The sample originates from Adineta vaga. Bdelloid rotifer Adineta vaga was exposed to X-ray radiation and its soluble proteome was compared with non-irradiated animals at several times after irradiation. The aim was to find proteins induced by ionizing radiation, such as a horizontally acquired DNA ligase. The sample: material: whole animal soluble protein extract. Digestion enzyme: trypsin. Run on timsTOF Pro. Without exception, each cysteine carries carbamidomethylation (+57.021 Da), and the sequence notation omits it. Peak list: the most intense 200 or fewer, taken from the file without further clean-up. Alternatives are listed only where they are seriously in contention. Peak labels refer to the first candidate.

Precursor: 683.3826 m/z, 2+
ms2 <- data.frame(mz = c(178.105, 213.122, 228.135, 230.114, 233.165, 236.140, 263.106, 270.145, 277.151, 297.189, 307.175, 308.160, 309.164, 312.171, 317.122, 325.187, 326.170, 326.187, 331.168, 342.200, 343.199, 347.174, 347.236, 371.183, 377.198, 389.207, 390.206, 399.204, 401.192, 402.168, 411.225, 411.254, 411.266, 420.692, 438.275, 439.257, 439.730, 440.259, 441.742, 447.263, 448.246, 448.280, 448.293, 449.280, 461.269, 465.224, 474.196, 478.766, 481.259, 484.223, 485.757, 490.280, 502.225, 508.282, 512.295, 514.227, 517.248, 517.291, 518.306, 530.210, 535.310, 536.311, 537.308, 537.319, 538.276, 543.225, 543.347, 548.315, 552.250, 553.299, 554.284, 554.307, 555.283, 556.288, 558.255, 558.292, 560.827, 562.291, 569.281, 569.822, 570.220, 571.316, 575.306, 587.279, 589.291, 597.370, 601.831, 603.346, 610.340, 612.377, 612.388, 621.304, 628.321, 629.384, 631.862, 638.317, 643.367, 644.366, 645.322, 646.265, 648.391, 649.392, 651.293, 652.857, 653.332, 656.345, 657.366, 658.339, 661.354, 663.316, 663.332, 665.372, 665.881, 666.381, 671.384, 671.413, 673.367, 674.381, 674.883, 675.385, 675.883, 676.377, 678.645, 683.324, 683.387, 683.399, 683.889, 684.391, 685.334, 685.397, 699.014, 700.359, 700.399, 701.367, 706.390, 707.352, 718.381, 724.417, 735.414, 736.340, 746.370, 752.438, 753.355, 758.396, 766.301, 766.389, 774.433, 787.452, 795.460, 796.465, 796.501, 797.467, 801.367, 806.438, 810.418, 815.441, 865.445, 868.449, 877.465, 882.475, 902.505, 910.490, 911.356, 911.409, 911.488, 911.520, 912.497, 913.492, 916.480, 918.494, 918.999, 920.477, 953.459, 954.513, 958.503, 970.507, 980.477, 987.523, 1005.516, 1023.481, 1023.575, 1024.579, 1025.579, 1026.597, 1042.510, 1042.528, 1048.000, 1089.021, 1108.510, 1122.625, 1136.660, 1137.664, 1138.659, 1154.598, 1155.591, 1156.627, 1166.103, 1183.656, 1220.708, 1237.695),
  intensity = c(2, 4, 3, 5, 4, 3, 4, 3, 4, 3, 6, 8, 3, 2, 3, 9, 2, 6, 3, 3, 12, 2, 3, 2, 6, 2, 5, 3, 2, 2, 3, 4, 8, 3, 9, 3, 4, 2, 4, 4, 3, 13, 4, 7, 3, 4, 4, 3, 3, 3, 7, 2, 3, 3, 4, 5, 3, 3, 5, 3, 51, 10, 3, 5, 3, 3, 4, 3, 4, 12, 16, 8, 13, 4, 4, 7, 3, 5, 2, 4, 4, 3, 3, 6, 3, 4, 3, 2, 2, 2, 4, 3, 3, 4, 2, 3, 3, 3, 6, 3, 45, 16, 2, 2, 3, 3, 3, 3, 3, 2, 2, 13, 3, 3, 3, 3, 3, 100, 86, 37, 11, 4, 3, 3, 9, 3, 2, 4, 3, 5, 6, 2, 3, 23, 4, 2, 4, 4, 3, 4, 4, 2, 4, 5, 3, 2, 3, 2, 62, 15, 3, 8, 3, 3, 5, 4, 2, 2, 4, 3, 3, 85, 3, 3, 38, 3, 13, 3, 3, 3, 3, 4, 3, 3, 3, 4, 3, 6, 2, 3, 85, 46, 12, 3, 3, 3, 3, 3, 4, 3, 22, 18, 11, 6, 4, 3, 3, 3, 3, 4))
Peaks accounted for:
* 448.280 = y4
* 535.310 = y5
* 648.391 = y6
* 795.460 = y7
* 910.490 = y8
* 1023.575 = y9
* 512.295 = y9++
* 1136.660 = y10
* 1237.695 = y11
* 230.114 = b2
* 343.199 = b3
* 571.316 = b5
* 718.381 = b6
* 918.494 = b8
* 1005.516 = b9
* 517.291 = y5-H2O
* 610.340 = y11-H2O++
* 325.187 = b3-H2O
* 326.170 = b3-NH3
* 438.275 = b4-H2O
* 439.257 = b4-NH3
* 553.299 = b5-H2O
* 554.284 = b5-NH3
* 700.359 = b6-H2O
* 987.523 = b9-H2O
* 674.381 = p-H2O++
* 683.387 = p++
* 263.106 = DF internal
* 342.200 = ILD internal
* 389.207 = SSLT internal
* 449.280 = y4 13C
* 536.311 = y5 13C
* 537.319 = y5 13C2
* 554.307 = b5-H2O 13C
* 649.392 = y6 13C
* 674.883 = p-H2O++ 13C
* 675.385 = p-H2O++ 13C2
* 675.883 = p-H2O++ 13C3
* 683.889 = p++ 13C
* 684.391 = p++ 13C2
* 796.465 = y7 13C
* 797.467 = y7 13C2
* 911.488 = y8 13C
* 912.497 = y8 13C2
* 1024.579 = y9 13C
* 1025.579 = y9 13C2
* 1137.664 = y10 13C
* 1138.659 = y10 13C2
Likeliest peptide: QTILDFLSSLTK
Confidence: 99%
Other candidates: n/a
Calculated mass: 1364.7551 Da | Precursor error: -3.3 ppm | Share of listed intensity explained: 62% | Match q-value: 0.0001 | Residues whose order the peaks leave open: L10-K12